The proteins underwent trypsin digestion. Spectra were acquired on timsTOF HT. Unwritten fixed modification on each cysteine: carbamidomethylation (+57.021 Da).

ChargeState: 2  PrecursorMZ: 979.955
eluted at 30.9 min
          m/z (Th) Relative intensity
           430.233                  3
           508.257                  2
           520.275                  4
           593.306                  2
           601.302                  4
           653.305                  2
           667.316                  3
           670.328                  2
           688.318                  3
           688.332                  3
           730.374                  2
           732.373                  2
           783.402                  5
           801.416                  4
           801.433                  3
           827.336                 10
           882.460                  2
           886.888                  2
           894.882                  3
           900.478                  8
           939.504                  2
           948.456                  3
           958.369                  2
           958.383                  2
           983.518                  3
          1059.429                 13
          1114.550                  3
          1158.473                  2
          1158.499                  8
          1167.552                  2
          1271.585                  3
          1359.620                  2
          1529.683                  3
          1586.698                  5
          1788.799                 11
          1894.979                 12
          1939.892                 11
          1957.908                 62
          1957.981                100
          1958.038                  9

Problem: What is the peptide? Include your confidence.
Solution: AVTTGGGGSIVTMCM[Oxidation]GSGATK
Est. probability: 0.99
Also possible: none

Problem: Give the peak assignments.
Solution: b5 (430.233), y6 (520.275), b8 (601.302), y7 (667.316), b9-H2O (670.328), b9 (688.332), b10-H2O (783.402), b10 (801.416), y8 (827.336), b11-H2O (882.460), b11 (900.478), y9 (958.383), b12-H2O (983.518), y10 (1059.429), b13-H2O (1114.550), y11 (1158.499), y12 (1271.585), y16 (1529.683), y17 (1586.698), y19 (1788.799)

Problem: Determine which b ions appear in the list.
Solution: b5, b8, b9, b10 and b11.

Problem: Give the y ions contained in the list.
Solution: y6, y7, y8, y9, y10, y11, y12, y16, y17 and y19.